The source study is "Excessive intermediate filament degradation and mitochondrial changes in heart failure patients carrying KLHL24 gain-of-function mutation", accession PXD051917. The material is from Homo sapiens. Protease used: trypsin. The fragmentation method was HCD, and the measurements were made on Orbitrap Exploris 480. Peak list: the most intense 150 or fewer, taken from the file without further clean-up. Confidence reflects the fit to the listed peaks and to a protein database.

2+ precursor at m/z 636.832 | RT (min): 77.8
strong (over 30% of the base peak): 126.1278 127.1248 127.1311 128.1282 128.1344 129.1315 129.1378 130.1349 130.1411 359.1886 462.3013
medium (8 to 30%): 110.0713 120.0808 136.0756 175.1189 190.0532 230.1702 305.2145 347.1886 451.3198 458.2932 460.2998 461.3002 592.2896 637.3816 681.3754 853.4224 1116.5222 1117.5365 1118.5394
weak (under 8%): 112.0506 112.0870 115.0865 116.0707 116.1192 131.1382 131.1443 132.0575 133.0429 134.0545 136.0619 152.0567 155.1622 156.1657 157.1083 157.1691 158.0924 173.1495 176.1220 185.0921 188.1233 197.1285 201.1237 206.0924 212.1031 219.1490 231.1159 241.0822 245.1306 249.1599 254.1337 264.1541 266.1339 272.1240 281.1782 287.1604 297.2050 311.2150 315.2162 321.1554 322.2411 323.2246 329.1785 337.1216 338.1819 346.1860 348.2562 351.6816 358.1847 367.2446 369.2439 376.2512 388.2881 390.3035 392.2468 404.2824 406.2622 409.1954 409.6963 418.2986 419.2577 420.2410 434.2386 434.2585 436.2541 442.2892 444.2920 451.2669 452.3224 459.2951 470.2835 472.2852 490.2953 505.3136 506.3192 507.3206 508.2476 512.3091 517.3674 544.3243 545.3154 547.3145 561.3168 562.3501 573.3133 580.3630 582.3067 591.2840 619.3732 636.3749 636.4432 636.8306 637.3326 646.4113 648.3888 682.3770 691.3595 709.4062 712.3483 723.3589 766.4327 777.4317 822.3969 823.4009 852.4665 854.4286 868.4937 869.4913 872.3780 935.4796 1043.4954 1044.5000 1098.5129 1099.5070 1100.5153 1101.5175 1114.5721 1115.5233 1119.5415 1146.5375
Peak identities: 112.0870 -> Imm-R-NH3, 126.1278 -> reporter, 127.1248 -> reporter, 127.1311 -> reporter, 128.1282 -> reporter, 128.1344 -> reporter, 129.1315 -> reporter, 129.1378 -> reporter, 130.1349 -> reporter, 130.1411 -> reporter, 131.1382 -> reporter, 131.1443 -> reporter, 136.0756 -> Imm-Y, 157.1083 -> y1-H2O, 158.0924 -> y1-NH3, 175.1189 -> y1, 176.1220 -> y1 M+1, 272.1240 -> int. GDV, 305.2145 -> cleaved tag, 321.1554 -> y2-NH3, 338.1819 -> y2, 392.2468 -> a1, 420.2410 -> b1, 434.2386 -> y3-NH3, 451.2669 -> y3, 582.3067 -> y4, 592.2896 -> b3, 636.8306 -> prec 2+, 637.3326 -> prec 2+ M+1, 681.3754 -> y5, 682.3770 -> y5 M+1, 691.3595 -> b4, 822.3969 -> b5, 823.4009 -> b5 M+1, 853.4224 -> y7, 854.4286 -> y7 M+1, 935.4796 -> b6
Interpretation: (tmtpro)-DGDVMLYR
Confidence: near certain, 99%
Modified residues: a TMTpro tag on the N-terminus
Calculated monoisotopic mass: 1271.6505 Da
Share of listed intensity explained: 63%
Bond coverage: 6 of 7
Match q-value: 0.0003
Source protein: tRNA (34-2'-O)-methyltransferase regulator WDR6 (WDR6, Q9NNW5)
Taxon: Homo sapiens
Neutral mass: 1271.649 Da
Residues the ladder does not order: G2-D3